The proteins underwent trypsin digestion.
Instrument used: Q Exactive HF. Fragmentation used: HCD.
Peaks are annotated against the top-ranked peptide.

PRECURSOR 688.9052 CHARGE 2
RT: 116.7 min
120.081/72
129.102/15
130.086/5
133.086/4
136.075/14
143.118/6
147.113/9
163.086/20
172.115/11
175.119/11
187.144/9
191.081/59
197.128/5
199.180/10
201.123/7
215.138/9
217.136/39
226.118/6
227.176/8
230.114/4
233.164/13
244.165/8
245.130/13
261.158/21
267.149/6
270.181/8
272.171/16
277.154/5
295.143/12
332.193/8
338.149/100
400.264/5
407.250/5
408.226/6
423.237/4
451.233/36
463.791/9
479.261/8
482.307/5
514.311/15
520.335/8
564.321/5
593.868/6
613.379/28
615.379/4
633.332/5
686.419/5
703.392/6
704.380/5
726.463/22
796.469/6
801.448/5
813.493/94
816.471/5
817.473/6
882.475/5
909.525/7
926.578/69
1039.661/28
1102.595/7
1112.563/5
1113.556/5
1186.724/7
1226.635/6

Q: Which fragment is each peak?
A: y1+ at 175.119, y2+ at 272.171, y3+ at 400.264, y4+ at 514.311, y5+ at 613.379, y6+ at 726.463, y7+ at 813.493, y7++ at 407.250, y8+ at 926.578, y8++ at 463.791, y9+ at 1039.661, y9++ at 520.335, y10+ at 1186.724, y10++ at 593.868, b1+ at 191.081, b2+ at 338.149, b3+ at 451.233, b4+ at 564.321, y7-NH3+ at 796.469, a1+ at 163.086, a3+ at 423.237, int(LL-CO) at 199.180, int(LS) at 201.123, int(LL) at 227.176, int(FL-CO) at 233.164, int(FL) at 261.158, imm. F at 120.081

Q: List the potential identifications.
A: [Carbamyl]-FFLLSLVNKPR (0.90)

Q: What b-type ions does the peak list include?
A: b1, b2, b3 and b4.